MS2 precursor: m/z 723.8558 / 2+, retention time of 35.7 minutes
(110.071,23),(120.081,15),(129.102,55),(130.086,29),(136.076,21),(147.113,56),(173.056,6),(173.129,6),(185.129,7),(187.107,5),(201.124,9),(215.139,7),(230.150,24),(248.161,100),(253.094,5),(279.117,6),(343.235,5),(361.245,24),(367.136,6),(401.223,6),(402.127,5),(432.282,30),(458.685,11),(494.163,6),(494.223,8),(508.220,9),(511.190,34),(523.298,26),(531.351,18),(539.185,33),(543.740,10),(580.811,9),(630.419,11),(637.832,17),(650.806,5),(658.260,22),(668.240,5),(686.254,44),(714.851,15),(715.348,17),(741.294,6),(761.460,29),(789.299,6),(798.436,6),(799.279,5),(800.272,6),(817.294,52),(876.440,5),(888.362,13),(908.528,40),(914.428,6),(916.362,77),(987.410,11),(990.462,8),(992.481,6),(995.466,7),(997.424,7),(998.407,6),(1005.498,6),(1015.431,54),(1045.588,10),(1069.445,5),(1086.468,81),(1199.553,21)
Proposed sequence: GDNDHFMVVALTK
Probability correct: 99%
Alternative assignments: -
Mods: none
Formula: C63H99N17O20S
Calculated mass: 1445.6973 Da
Precursor error: -0.2 ppm
Matched intensity: 91%
Bonds covered: 11 of 12
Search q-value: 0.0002
Neutral mass: 1445.697 Da
Specificity: one end was not made by the enzyme
Residues the ladder does not order: G1-D2
Peaks accounted for: y2 at 248.16; b10 at 1086.47; b8 at 916.36; y1 at 147.11; y1-H2O at 129.10; b9 at 1015.43; b7 at 817.29; b6 at 686.25; y8 at 908.53; a5 at 511.19; b5 at 539.19; y4 at 432.28; y1-NH3 at 130.09; y7 at 761.46; y9++ at 523.30; y3 at 361.25; y2-H2O at 230.15; H immonium at 110.07; a6 at 658.26; b11 at 1199.55; y5 at 531.35; y11++ at 637.83; precursor-NH3++ at 715.35; F immonium at 120.08; precursor-H2O++ at 714.85; a8 at 888.36; y6 at 630.42; b8++ at 458.69; y9 at 1045.59; b10++ at 543.74; y10++ at 580.81; b9++ at 508.22; b9-H2O at 997.42; internal LT at 215.14; internal AL at 185.13; b9-NH3 at 998.41; b7-NH3 at 800.27; b2 at 173.06; internal NDH at 367.14; internal MVVA at 401.22; internal FM at 279.12; a7 at 789.30; y3-H2O at 343.24; internal DH at 253.09; b12++ at 650.81; b4 at 402.13; b10-NH3 at 1069.45; b7-H2O at 799.28; b6-H2O at 668.24

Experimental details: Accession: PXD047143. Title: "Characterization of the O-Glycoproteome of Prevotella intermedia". This sample is of Prevotella intermedia ATCC 25611 = DSM 20706 origin. The sample: strain: ATCC 25611. Protein digestion was performed with trypsin. Acquisition instrument: Orbitrap Fusion Lumos.